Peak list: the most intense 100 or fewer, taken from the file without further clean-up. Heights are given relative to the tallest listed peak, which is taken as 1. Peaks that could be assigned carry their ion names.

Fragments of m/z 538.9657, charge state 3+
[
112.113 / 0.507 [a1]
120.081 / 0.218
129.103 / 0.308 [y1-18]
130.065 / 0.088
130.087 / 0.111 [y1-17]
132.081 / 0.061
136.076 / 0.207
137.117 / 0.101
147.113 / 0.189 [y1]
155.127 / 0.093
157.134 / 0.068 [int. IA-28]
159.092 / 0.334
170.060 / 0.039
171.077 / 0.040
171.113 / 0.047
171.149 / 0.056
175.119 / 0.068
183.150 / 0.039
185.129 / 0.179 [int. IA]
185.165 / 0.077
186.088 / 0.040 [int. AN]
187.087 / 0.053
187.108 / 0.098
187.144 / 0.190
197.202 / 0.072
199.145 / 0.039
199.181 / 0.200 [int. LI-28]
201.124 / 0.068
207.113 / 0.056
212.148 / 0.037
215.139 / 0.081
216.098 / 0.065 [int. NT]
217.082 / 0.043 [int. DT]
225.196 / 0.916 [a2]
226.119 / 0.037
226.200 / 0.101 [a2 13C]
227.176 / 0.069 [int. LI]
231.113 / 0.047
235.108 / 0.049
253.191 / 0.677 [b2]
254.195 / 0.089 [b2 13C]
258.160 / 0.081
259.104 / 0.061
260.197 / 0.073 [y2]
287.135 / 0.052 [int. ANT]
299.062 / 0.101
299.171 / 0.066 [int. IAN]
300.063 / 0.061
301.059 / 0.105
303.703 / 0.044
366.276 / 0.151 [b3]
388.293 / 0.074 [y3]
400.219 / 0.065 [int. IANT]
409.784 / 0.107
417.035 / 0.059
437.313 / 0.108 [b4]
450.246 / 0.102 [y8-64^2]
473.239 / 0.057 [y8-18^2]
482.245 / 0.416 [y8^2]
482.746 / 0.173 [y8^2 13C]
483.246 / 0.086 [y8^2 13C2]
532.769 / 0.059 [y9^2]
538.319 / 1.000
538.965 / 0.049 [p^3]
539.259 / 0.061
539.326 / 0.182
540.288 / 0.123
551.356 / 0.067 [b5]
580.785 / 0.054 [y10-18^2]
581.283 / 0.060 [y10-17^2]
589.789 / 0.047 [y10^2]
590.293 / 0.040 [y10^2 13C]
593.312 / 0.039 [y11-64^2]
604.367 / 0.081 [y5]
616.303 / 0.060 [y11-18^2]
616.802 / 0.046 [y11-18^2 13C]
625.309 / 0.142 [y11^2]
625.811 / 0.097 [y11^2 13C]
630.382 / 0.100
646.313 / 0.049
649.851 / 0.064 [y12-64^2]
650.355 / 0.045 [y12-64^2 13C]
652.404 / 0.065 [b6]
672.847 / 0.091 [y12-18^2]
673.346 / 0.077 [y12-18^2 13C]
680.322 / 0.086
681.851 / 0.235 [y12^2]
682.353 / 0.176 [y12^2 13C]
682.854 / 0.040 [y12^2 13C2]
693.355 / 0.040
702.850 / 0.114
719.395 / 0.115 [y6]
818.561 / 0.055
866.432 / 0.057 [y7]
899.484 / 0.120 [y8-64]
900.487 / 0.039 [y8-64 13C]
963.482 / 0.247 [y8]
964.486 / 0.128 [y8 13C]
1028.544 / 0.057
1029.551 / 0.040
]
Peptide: [Delta:H(2)C(2)]-ILIANTPM[Oxidation]DTDKIK (0.85); or anything else (0.15)
Modified residues: an acetaldehyde adduct on the N-terminus and oxidation on M8
Monoisotopic mass: 1613.8698 Da
Matched intensity: 60%
Bond coverage: 11 of 13
Stretches of unproven order: I1-L2, T10-D11

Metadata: The analysed material came from Drosophila melanogaster. Experimental condition: strain: S2R+; material: cells; silac mix: Hakai knockdown (heavy) vs lacZ control knockdown (light), forward. Proteolytic enzyme: trypsin. Precursors were fragmented using HCD; instrument: Q Exactive Plus.